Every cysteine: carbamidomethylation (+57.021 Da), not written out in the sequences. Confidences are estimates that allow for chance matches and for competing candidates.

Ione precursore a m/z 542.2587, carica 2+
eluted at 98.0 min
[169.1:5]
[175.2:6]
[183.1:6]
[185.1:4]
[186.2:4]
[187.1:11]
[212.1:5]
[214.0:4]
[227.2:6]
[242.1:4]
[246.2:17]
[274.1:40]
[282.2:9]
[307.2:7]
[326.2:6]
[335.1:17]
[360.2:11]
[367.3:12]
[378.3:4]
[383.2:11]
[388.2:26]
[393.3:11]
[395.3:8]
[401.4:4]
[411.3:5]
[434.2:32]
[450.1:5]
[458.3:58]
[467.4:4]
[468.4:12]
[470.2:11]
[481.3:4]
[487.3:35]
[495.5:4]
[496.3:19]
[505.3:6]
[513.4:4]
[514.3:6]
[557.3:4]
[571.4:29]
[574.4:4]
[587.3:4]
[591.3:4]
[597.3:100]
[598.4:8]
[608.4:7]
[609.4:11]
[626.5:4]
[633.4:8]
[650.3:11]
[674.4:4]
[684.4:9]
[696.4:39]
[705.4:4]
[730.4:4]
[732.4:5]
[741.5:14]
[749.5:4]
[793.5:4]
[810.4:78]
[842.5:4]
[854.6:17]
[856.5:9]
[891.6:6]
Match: SWNVYVCR
Probability: 0.99
Modifications: only the fixed ones; Error: +5.6 ppm; Share of listed intensity explained: 53%; Bond coverage: 6 of 7; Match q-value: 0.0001; Protein: Histone H2B (CGC20_37465, A0A3S7WUK6); Residues: 24-31; Neutral mass: 1082.503 Da; Order taken from the database: S1-W2
Explained peaks: y1 175.2, a2 246.2, b2 274.1, y2 335.1, a3 360.2, b3 388.2, y3 434.2, b4-NH3 470.2, b4 487.3, y4 597.3, y4 iso1 598.4, b5 650.3, y5 696.4, b6-NH3 732.4, y6-NH3 793.5, y6 810.4

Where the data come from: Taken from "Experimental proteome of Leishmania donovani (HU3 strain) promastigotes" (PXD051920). organism=Leishmania donovani. Experimental condition: strain: HU3; material: promastigote cells; time: mid-logarithmic growth phase; medium: RPMI with 10% fetal bovine serum and hemin. Digest: trypsin. Instrument used: LTQ Orbitrap Velos. Fragments were measured at unit resolution, so match them within 0.5 m/z.